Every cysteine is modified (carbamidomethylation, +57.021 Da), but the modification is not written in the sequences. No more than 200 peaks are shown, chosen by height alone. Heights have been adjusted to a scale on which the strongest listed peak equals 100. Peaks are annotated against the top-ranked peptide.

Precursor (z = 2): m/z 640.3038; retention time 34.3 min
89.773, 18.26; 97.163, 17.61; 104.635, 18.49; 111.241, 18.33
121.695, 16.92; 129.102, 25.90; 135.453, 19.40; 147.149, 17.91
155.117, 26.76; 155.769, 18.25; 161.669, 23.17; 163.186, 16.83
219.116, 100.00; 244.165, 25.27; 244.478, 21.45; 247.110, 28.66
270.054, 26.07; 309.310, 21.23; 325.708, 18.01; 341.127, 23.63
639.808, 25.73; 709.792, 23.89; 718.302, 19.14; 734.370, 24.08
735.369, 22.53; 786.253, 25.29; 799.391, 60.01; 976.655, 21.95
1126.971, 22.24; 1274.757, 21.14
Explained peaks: 129.102 = y1-H2O; 219.116 = a2; 244.165 = y2; 247.110 = b2; 799.391 = y8
Leading candidate: M[Oxidation]VFSPADGSQPK, 0.90
PTMs: oxidation on M1 | Molecular formula: C55H86N14O19S | Calculated monoisotopic mass: 1278.5914 Da | Explained intensity: 31% | Protein match: isocitrate dehydrogenase (NADP(+)) (IDH2, A0A671WT70) | Organism: Sparus aurata | Neutral mass: 1278.593 Da

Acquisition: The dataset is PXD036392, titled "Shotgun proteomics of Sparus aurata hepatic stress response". The sample was sourced from Sparus aurata. Experimental condition: material: liver; trial: net handling; time: 45 days. Protease used: trypsin. Run on Q Exactive.